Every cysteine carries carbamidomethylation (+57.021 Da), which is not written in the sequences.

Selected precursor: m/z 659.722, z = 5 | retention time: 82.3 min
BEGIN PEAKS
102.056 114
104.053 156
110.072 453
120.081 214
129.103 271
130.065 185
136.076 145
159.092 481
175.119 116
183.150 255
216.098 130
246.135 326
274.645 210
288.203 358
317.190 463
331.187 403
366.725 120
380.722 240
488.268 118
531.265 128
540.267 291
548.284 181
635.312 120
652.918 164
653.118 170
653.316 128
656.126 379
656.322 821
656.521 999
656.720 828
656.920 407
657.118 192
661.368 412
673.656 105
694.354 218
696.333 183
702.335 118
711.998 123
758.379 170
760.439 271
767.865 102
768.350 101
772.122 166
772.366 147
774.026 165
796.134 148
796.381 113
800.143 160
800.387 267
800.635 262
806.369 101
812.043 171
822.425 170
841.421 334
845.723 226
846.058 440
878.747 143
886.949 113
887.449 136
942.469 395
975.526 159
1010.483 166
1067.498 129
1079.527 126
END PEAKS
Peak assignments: {"y_1 +R": 175.119, "y_2 +L": 288.203, "y_5 +YNE": 694.354, "y_6 +F": 841.421, "y_7 +T": 942.469, "y_8 +H": 1079.527, "y_8++": 540.267, "y_11++ +IWH": 758.379, "y_12++ +K": 822.425, "y_13++ +E": 886.949, "y_14+++ +M": 635.312, "y_15+++ +D": 673.656, "y_16++ +D": 1067.498, "y_16+++": 711.998, "y_17+++ +W": 774.026, "y_18+++ +N": 812.043, "y_19+++ +T": 845.723, "b_7": 760.439, "b_7++": 380.722, "b_9 +TN": 975.526, "b_9++": 488.268, "b_12++ +WDD": 696.333, "y_8-H2O++": 531.265, "a_2": 183.150, "prec-H2O^5": 656.126, "prec-NH3^5": 656.322, "int. TN": 216.098, "Imm-E": 102.056, "Imm-M": 104.053, "Imm-H": 110.072, "Imm-F": 120.081, "Imm-Y": 136.076, "Imm-W": 159.092, "prec-NH3^5 iso1": 656.521, "prec-NH3^5 iso2": 656.720, "prec-NH3^5 iso3": 656.920, "y_19+++ iso1": 846.058, "y_13++ iso1": 887.449}
Assignment: PIEHGIITNWDDMEKIWHHTFYNELR
How sure: very strong, 99%
Alternatives: none close
Modifications: none
Chemical formula: C151H216N40O42S
Calculated mass: 3293.5717 Da
Share of listed intensity explained: 67%
Stretches of unproven order: P1-I7, I16-H18, Y22-E24

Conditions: Derived from Homo sapiens. The sample: extract: K-GG peptide immunoprecipitation. MS/MS fragmentation: HCD.